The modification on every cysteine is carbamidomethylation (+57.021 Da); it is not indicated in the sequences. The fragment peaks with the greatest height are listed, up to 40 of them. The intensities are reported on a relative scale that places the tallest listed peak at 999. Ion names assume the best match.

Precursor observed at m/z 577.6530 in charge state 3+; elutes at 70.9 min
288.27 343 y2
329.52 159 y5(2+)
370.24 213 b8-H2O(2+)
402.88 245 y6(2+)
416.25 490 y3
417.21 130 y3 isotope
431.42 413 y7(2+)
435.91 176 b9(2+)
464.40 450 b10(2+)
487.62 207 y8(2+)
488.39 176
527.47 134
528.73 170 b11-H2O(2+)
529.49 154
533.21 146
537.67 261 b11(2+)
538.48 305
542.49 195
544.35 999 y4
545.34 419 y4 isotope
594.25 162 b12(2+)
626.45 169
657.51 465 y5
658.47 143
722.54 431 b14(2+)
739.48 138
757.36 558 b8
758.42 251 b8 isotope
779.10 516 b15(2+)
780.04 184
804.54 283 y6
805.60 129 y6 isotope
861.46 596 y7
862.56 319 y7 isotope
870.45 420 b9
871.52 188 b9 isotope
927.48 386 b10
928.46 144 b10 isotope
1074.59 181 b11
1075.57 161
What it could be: {"PAAESSTLIGFLQQLR": "very likely"}
Formula: C77H127N21O24 | Calculated mass: 1729.9363 Da | Precursor error: +0.5 ppm | Intensity explained: 84% | Bonds covered: 8 of 15 | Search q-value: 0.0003 | Species: Trypanosoma cruzi | Observed mass: 1729.937 Da

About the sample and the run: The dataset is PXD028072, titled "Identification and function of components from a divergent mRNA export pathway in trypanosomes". Sample: Trypanosoma cruzi Dm28c. The protease here was trypsin. What were the spectra measured on? LTQ Orbitrap XL ETD. Fragment masses are of low resolution, good to about 0.5 m/z.